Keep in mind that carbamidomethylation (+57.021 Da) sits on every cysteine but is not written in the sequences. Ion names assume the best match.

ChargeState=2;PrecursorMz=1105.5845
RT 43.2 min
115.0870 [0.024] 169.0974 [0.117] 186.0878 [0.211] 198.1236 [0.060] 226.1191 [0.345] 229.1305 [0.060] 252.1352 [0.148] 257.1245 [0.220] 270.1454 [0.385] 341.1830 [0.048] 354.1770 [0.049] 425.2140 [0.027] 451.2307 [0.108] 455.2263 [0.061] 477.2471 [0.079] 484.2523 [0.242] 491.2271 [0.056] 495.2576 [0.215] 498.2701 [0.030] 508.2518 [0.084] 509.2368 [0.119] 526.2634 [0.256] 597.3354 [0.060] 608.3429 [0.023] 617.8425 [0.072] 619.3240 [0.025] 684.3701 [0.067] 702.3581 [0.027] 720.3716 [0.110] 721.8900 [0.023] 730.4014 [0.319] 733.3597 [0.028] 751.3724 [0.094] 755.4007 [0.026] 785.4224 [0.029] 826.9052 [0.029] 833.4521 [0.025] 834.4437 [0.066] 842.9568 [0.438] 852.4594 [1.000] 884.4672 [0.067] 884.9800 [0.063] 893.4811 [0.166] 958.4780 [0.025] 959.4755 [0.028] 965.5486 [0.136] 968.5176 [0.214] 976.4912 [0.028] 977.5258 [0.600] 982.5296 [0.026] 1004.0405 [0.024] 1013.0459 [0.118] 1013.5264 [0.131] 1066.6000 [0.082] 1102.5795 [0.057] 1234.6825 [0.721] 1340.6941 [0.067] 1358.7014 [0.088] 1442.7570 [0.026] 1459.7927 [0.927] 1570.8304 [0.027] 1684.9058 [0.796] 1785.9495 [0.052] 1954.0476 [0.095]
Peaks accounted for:
484.25: y4
597.34: y5
684.37: y6
755.40: y7
852.46: y8
965.55: y9
1066.60: y10
1234.68: y12
617.84: y12(2+)
1459.79: y14
730.40: y14(2+)
1684.91: y16
842.96: y16(2+)
1785.95: y17
893.48: y17(2+)
1954.05: y19
977.53: y19(2+)
1013.05: y20(2+)
186.09: b2
257.12: b3
354.18: b4
425.21: b5
526.26: b6
751.37: b8
976.49: b10
1358.70: b14
834.44: y8-H2O
1442.76: y14-NH3
721.89: y14-NH3(2+)
1570.83: y15-NH3
785.42: y15-H2O(2+)
884.47: y17-H2O(2+)
968.52: y19-H2O(2+)
1004.04: y20-H2O(2+)
508.25: b6-H2O
509.24: b6-NH3
733.36: b8-H2O
958.48: b10-H2O
1340.69: b14-H2O
229.13: a3
498.27: a6
169.10: internal AP
198.12: internal PQ-CO
226.12: internal PQ
252.14: internal PAT-H2O
270.15: internal PAT
341.18: internal APAT
451.23: internal PQPQ
495.26: internal PATPQ
608.34: internal PQPATI
619.32: internal PQPQPA
959.48: b10-H2O 13C
Top candidate: NAAPATPQPQPATIPASLPRPD
Conf.: very high, 99%
Mods: none; Monoisotopic mass: 2209.1491 Da; Intensity explained: 93%; Backbone bonds with an ion: 14 of 21; Source protein: Docking protein 2 (DOK2, O60496); Order not shown by the fragments: N1-A2, P7-Q8, P9-Q10, P11-A12, P19-D22

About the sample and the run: Sample species: Homo sapiens. Frag. method: HCD.